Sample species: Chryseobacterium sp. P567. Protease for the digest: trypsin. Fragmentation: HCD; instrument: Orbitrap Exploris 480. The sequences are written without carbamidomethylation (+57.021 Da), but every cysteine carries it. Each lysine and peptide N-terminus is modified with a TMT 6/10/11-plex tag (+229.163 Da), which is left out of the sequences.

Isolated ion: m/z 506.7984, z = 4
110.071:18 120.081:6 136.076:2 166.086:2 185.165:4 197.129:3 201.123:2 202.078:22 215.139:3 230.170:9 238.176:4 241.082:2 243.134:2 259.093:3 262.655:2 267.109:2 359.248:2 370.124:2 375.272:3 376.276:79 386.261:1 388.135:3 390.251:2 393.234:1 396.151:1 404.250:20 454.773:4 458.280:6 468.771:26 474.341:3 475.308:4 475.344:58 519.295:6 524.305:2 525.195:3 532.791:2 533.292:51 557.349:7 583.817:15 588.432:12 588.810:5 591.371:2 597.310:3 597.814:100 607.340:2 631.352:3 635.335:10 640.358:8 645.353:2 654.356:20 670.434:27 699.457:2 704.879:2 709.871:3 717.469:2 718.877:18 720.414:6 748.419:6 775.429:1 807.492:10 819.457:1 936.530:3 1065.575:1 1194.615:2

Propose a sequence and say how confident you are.
IDVLHEEEIEIVK
Probability: 0.99

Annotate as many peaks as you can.
| m/z | ion |
|---|---|
| 110.07 | immonium H |
| 215.14 | internal EI-CO |
| 230.17 | whole tag |
| 238.18 | y2++ |
| 241.08 | internal EE-H2O |
| 243.13 | internal EI |
| 259.09 | internal EE |
| 267.11 | internal HE |
| 359.25 | y1-NH3+ |
| 370.12 | internal EEE-H2O |
| 376.28 | y1+ |
| 388.14 | internal EEE |
| 396.15 | internal HEE |
| 404.25 | b5++ |
| 458.28 | b2+ |
| 468.77 | b6++ |
| 475.34 | y2+ |
| 525.20 | internal HEEE |
| 533.29 | b7++ |
| 557.35 | b3+ |
| 588.43 | y3+ |
| 588.81 | b8-H2O++ |
| 597.81 | b8++ |
| 645.35 | b9-H2O++ |
| 654.36 | b9++ |
| 670.43 | b4+ |
| 699.46 | y4-H2O+ |
| 709.87 | b10-H2O++ |
| 717.47 | y4+ |
| 718.88 | b10++ |
| 807.49 | b5+ |
| 936.53 | b6+ |
| 1065.58 | b7+ |
| 1194.62 | b8+ |

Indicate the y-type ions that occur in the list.
y1, y2, y3 and y4.

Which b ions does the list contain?
b2, b3, b4, b5, b6, b7, b8, b9 and b10.

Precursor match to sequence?
Calc. m/z 506.7975, error +1.9 ppm.